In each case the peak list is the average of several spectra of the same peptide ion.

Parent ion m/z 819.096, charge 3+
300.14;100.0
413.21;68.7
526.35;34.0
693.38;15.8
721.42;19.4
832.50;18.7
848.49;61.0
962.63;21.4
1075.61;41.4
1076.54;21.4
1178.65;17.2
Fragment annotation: 848.49 y7; 1075.61 y9; 300.14 b3; 413.21 b4; 526.35 b5; 693.38 b7-H2O; 1076.54 y9 13C
Peptide call: AEVLINAIDDPQTNLQLTEMVK, 60%

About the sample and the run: Biological source: Escherichia coli. Fragmentation by HCD. Fragment masses are of low resolution, good to about 0.5 m/z.